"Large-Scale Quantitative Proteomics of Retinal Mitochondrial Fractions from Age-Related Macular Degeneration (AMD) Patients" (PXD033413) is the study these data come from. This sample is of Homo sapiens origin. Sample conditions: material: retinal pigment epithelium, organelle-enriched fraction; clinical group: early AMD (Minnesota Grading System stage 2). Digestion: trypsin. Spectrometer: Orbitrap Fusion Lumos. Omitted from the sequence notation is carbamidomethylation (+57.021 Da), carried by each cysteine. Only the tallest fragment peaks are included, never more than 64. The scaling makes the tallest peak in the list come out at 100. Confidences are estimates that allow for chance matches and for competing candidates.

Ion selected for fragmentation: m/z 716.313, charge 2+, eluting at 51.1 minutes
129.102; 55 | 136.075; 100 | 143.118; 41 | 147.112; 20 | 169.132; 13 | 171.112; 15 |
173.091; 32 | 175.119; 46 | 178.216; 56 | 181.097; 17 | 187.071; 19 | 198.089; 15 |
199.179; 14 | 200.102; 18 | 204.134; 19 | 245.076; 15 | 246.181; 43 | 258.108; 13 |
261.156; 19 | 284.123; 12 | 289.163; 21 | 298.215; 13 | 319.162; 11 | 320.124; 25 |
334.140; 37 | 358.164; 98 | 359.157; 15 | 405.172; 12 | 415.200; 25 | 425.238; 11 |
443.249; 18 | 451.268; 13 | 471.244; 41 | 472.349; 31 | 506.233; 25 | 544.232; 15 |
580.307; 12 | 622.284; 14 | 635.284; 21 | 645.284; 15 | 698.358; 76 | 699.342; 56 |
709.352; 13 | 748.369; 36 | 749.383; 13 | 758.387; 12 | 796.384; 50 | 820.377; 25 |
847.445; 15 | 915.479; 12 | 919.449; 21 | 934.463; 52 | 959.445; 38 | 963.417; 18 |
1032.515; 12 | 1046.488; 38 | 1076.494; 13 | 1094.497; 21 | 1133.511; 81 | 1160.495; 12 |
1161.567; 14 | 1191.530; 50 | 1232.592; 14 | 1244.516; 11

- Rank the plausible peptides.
    SSYCSVIENMNK (0.99)

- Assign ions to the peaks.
  y1-H2O	129.102
imm Y	136.075
y1	147.112
y2	261.156
b3-H2O	320.124
y4	506.233
y5	635.284
y6	748.369
y7	847.445
y8	934.463
y9-H2O	1076.494
y9	1094.497

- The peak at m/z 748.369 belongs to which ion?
  The annotation at m/z 748.369 is y6, which stands for the last 6 residues (IENMNK), charge 1+.